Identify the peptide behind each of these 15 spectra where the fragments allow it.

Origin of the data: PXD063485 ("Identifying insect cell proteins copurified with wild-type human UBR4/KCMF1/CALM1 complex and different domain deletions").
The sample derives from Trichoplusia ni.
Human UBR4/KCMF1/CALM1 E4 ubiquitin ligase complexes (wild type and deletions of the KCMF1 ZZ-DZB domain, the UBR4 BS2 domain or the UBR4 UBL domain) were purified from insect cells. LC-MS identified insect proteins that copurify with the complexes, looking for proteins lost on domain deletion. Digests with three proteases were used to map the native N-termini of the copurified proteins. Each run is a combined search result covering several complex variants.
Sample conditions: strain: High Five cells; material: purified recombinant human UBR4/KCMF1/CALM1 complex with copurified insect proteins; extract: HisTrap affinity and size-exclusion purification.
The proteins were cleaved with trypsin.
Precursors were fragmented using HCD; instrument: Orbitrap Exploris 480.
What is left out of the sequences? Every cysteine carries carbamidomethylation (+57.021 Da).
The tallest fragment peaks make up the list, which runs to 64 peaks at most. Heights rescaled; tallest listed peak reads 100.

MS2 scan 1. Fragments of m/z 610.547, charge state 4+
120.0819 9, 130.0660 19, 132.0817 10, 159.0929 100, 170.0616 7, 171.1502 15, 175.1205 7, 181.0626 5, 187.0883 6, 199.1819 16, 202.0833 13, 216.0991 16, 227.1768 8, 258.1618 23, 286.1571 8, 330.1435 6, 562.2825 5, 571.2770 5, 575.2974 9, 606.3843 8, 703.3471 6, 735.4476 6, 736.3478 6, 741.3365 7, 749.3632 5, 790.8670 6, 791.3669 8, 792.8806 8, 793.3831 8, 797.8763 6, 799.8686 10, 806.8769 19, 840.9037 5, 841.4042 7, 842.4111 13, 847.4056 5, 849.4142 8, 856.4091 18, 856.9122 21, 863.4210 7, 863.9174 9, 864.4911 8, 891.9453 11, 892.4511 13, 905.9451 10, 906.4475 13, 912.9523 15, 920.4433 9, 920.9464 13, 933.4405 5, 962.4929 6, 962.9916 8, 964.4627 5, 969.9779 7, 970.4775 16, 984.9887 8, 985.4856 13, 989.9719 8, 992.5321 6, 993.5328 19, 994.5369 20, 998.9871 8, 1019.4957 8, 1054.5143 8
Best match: none found

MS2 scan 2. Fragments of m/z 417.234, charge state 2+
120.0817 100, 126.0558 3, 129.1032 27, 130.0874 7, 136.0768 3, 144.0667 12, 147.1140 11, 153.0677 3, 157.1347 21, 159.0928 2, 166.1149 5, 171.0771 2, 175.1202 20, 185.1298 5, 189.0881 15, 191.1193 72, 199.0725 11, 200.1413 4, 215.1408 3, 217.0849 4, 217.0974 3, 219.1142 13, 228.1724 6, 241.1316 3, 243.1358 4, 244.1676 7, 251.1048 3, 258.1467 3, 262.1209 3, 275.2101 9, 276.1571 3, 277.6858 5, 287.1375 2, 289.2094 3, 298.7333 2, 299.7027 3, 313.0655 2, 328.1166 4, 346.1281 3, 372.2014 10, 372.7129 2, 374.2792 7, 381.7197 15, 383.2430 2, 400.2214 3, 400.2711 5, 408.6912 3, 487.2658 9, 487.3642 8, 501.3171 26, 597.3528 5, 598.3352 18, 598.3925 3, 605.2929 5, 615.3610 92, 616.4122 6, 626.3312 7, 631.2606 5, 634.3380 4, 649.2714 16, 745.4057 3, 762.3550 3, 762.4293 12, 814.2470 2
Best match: AFNTRPK (98%)
Molecular formula: C37H60N12O10 | Calculated monoisotopic mass: 832.4555 Da | Matched intensity: 63% | Bonds covered: 6 of 6 | Protein: Nuclear pore complex protein Nup98-Nup96 (LOC113508908, A0A7E5X573)
Peak assignments:
147.1140,y1
244.1676,y2
400.2711,y3
501.3171,y4
615.3610,y5
762.4293,y6
381.7197,y6++
219.1142,b2
129.1032,y1-H2O
130.0874,y1-NH3
383.2430,y3-NH3
597.3528,y5-H2O
598.3352,y5-NH3
745.4057,y6-NH3
372.7129,y6-H2O++
191.1193,a2
262.1209,FN internal
372.2014,NTR internal
120.0817,immonium F

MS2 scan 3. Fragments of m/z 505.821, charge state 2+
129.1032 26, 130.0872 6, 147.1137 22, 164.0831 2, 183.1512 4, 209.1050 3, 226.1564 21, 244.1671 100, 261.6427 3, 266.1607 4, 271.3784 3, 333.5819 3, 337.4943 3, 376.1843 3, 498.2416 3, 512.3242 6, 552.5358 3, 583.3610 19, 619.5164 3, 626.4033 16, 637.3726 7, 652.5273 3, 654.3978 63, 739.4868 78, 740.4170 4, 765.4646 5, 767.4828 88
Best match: REILAALPK (95%)
Molecular formula: C46H83N13O12 | Calculated monoisotopic mass: 1009.6284 Da | Matched intensity: 90% | Bonds covered: 5 of 8
Peak assignments:
147.1137,y1
244.1671,y2
512.3242,b4
583.3610,b5
654.3978,b6
767.4828,b7
129.1032,y1-H2O
130.0872,y1-NH3
226.1564,y2-H2O
637.3726,b6-NH3
626.4033,a6
739.4868,a7

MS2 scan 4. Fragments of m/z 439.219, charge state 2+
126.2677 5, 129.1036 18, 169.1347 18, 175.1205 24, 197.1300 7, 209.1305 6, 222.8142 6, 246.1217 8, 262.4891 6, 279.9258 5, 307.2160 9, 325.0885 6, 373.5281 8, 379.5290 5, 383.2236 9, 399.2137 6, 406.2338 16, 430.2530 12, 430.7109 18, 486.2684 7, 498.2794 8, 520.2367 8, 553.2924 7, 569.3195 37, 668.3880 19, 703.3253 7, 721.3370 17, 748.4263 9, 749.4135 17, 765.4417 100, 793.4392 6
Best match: none found

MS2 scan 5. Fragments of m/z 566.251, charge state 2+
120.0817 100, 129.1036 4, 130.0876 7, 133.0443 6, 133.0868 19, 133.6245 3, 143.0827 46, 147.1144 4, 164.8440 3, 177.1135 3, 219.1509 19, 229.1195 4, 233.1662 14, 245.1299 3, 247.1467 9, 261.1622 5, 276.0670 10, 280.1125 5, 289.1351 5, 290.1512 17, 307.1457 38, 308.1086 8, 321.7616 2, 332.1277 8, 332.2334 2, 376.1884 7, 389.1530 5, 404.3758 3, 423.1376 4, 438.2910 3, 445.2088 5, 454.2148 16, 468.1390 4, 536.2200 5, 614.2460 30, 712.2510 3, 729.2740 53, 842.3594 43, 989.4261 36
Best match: none found

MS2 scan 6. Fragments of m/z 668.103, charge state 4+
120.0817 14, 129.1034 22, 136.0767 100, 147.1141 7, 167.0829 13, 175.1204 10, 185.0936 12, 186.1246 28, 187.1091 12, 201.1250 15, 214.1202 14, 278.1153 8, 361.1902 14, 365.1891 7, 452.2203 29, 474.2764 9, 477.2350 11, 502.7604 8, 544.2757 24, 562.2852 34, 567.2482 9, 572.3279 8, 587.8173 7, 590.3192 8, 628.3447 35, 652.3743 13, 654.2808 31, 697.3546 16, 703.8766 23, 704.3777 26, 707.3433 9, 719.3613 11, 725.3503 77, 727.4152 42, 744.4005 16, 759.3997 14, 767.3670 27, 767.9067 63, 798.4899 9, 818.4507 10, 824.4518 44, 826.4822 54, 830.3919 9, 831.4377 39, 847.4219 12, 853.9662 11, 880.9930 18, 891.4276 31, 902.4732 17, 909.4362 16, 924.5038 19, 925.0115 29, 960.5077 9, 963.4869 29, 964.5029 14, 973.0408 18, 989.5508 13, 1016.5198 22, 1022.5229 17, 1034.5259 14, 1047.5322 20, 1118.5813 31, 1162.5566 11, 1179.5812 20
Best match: none found

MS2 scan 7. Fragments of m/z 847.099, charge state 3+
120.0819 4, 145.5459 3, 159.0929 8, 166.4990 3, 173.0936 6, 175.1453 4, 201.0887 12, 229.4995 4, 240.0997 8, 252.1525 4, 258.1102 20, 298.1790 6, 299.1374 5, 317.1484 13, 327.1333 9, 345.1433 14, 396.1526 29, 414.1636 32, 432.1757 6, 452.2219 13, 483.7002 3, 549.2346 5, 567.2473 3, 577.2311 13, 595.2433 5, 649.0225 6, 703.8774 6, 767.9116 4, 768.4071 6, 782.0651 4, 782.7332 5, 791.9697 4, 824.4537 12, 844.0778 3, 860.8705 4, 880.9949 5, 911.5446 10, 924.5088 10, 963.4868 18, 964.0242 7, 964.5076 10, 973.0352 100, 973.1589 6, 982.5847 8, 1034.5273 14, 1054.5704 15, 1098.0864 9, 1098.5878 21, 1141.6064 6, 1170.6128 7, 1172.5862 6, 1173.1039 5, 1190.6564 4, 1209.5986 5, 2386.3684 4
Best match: unidentified

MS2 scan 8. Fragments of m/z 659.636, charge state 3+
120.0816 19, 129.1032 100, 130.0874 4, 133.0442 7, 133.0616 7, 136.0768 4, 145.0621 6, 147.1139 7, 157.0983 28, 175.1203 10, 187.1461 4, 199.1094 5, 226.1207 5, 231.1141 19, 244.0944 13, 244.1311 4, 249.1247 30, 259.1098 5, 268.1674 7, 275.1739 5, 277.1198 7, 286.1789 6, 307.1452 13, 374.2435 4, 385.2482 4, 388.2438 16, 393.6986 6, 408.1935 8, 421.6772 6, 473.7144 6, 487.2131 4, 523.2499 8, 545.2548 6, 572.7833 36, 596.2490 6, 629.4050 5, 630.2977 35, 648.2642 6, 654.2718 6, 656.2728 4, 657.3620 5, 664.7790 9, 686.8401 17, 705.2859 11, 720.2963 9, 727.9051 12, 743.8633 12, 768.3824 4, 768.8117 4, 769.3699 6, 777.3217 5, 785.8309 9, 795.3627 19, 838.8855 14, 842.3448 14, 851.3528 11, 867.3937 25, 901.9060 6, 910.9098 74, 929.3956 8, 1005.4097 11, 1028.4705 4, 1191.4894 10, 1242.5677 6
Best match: not identified

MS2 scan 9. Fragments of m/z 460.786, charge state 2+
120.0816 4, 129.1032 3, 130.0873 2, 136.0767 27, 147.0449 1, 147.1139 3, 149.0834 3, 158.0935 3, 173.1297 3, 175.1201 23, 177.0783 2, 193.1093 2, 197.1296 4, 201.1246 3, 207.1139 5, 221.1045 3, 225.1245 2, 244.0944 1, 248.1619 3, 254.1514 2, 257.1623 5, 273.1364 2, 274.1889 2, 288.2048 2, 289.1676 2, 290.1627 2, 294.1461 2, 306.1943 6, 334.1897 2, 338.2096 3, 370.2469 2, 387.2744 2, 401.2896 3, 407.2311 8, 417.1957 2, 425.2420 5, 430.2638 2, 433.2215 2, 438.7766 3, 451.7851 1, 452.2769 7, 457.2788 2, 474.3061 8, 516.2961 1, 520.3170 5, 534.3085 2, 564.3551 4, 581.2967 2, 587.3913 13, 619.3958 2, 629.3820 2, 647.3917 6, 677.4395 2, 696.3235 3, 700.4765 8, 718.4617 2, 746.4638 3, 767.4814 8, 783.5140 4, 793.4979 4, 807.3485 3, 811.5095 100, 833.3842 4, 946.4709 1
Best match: no reliable match

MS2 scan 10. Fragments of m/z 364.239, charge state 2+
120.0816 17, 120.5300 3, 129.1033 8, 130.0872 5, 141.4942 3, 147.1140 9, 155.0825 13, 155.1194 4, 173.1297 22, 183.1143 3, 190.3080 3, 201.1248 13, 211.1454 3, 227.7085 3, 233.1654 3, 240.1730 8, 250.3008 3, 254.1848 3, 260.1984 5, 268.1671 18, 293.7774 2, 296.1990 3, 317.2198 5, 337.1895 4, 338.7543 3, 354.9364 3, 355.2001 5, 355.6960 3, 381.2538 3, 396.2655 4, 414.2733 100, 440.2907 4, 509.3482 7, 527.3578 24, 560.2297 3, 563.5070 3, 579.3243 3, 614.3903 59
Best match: LSLPGIK (98%)
Molecular formula: C34H62N8O9 | Calculated monoisotopic mass: 726.4640 Da | Matched intensity: 79% | Bonds covered: 6 of 6 | Protein: Eukaryotic translation initiation factor 3 subunit D (LOC113492047, A0A7E5VA16)
Peak assignments:
147.1140,y1
260.1984,y2
317.2198,y3
414.2733,y4
527.3578,y5
614.3903,y6
201.1248,b2
129.1033,y1-H2O
130.0872,y1-NH3
396.2655,y4-H2O
183.1143,b2-H2O
296.1990,b3-H2O
173.1297,a2
155.0825,PG internal
211.1454,LP internal
268.1671,LPG internal
355.2001,SLPG internal
381.2538,LPGI internal

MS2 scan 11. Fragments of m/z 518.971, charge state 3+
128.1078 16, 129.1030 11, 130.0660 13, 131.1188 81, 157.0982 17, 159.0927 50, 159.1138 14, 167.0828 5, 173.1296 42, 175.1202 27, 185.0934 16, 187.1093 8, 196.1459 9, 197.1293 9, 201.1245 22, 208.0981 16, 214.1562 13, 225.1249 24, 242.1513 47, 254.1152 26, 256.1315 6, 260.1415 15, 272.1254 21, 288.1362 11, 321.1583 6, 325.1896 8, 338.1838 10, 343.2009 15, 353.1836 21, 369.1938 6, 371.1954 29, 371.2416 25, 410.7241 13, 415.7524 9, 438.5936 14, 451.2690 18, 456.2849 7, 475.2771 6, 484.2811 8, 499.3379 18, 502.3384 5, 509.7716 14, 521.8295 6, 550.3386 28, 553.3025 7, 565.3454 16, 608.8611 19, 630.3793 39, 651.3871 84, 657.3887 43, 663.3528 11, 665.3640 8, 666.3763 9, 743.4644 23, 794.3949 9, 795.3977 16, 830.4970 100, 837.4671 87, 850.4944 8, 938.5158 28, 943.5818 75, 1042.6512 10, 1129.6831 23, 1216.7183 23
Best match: unidentified

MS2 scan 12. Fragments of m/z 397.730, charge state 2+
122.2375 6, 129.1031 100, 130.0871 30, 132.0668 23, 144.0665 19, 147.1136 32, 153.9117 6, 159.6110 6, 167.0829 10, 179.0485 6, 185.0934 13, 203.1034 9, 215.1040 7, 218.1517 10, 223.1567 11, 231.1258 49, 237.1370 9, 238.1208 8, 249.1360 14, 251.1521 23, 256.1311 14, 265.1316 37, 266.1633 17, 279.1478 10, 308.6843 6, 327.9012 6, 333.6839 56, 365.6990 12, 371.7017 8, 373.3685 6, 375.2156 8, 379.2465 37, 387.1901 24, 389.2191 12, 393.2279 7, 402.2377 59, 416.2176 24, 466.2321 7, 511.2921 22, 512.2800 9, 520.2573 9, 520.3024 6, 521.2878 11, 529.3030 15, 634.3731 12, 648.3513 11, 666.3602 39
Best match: none found

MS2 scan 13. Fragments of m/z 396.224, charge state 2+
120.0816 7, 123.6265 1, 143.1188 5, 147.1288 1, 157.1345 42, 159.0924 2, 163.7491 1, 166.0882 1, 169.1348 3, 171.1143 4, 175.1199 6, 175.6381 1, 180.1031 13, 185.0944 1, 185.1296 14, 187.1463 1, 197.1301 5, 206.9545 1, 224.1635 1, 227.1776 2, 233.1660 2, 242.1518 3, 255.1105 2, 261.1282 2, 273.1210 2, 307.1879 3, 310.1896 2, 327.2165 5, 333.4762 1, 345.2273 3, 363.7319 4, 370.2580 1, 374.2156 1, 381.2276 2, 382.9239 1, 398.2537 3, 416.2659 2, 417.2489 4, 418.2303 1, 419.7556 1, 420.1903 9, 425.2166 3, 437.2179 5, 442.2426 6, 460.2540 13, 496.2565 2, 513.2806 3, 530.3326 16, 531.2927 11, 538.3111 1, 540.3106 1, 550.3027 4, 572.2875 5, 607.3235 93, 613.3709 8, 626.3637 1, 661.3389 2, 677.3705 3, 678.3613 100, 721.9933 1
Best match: unknown

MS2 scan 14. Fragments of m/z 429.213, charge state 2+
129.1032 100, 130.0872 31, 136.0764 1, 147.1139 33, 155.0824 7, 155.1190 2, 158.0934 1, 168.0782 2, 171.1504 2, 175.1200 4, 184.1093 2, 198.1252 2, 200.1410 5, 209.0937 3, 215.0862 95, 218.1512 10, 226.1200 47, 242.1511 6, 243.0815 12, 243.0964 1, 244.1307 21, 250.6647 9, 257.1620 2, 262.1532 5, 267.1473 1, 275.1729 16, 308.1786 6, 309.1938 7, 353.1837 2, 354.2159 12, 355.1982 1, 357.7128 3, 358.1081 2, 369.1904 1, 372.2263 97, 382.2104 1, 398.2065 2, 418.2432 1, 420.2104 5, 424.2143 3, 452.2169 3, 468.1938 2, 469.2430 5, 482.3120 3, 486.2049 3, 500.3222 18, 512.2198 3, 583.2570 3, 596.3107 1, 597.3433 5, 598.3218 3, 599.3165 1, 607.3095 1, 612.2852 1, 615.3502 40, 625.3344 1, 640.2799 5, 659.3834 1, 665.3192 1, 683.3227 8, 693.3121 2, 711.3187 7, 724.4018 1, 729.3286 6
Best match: (ac)-MTPNPGAK (55%)
Peak assignments:
147.1139,y1
218.1512,y2
275.1729,y3
372.2263,y4
486.2049,b4
583.2570,b5
640.2799,b6
711.3187,b7
129.1032,y1-H2O
130.0872,y1-NH3
200.1410,y2-H2O
257.1620,y3-H2O
354.2159,y4-H2O
355.1982,y4-NH3
469.2430,y5-NH3
468.1938,b4-H2O
693.3121,b7-H2O
612.2852,a6
683.3227,a7
420.2104,precursor-H2O++
226.1200,PGA internal

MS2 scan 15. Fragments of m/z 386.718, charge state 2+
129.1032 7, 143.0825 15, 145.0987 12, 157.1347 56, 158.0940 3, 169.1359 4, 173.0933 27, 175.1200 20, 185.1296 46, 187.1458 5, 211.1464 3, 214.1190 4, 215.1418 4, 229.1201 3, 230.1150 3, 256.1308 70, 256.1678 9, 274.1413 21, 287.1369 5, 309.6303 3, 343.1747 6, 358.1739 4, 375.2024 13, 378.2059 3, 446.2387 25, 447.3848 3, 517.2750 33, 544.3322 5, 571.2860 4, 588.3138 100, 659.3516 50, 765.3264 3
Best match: LAAAAAER (98%)
Molecular formula: C32H57N11O11 | Calculated monoisotopic mass: 771.4239 Da | Matched intensity: 68% | Bonds covered: 6 of 7 | Protein: Rho-associated protein kinase let-502 (LOC113493196, A0A7E5VF05)
Peak assignments:
175.1200,y1
375.2024,y3
446.2387,y4
517.2750,y5
588.3138,y6
659.3516,y7
185.1296,b2
256.1678,b3
158.0940,y1-NH3
287.1369,y2-NH3
358.1739,y3-NH3
571.2860,y6-NH3
157.1347,a2
378.2059,precursor-NH3++
143.0825,AA internal
214.1190,AAA internal